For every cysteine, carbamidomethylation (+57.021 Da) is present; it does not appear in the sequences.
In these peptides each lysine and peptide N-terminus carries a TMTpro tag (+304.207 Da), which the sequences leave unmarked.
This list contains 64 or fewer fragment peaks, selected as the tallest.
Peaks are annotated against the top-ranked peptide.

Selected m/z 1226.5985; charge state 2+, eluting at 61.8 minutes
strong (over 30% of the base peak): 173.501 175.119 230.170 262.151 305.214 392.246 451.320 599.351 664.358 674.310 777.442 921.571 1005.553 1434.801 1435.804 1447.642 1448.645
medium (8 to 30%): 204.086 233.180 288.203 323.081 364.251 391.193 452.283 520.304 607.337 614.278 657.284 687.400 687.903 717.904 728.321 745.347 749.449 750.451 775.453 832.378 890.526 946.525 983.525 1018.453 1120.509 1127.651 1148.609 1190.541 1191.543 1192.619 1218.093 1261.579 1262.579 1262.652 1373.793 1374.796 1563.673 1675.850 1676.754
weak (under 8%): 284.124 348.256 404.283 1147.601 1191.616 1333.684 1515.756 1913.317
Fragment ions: 175.119 y1 +R, 262.151 y2 +S, 391.193 y3 +E, 674.310 y6 +PGE, 745.347 y7 +A, 832.378 y8 +S, 1018.453 y9 +W, 1190.541 y11 +AT, 1261.579 y12 +A, 1447.642 y14 +GE, 392.246 b1 +S, 520.304 b2 +Q, 607.337 b3 +S, 664.358 b4 +G, 777.442 b5 +I, 890.526 b6 +L, 1005.553 b7 +D, 1191.616 b9 +GE, 1262.652 b10 +A, 1333.684 b11 +A, 657.284 y6-17, 728.321 y7-17, 364.251 a1, 749.449 a5, 1218.093 prec-17^2, 284.124 int(PGE), 305.214 whole tag, 1192.619 b9 13C, 1262.579 y12 13C
Potential peptides:
1. SQSGILDGEAATWSAPGEESR (confidence 0.99)
Chemical formula: C97[13C]7H163N27[15N]2O39
Share of listed intensity explained: 41%
Cleavages seen: 17 of 20
Source protein: Tuberin (Tsc2, P49816)
Residues whose order the peaks leave open: G8-E9, P16-E18

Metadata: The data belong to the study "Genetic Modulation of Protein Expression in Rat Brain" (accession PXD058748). The sample was taken from Rattus norvegicus. Conditions of this sample: material: whole brain. Enzyme used for proteolysis: trypsin. The fragmentation method was HCD, and the measurements were made on Orbitrap Fusion.